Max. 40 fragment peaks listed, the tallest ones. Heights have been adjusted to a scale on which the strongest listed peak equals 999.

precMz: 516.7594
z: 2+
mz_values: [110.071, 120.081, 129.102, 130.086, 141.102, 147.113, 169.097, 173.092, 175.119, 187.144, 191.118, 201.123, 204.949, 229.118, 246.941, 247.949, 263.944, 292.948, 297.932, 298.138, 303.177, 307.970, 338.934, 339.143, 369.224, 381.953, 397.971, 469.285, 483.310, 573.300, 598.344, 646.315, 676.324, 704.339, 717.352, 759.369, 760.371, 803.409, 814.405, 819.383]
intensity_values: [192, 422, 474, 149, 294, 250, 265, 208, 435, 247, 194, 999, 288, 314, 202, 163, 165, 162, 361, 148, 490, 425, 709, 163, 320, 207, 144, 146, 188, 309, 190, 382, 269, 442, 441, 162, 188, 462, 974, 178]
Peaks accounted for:
| m/z | ion |
|---|---|
| 175.119 | y1 +R |
| 303.177 | y2 +Q |
| 646.315 | y5 +EVD |
| 717.352 | y6 +A |
| 814.405 | y7 +P |
| 191.118 | a2 |
| 298.138 | internal PAE |
| 120.081 | immonium F |
Proposed sequence: FAPAEVDQR, 99%
Modifications: none; Elemental formula: C45H69N13O15; Mass error: +0.6 ppm; Bonds covered: 5 of 8; Observed mass: 1031.504 Da

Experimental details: Digest: trypsin. Peaks come from MaxQuant's processed lists, in which most multiply charged fragments are given as 1+.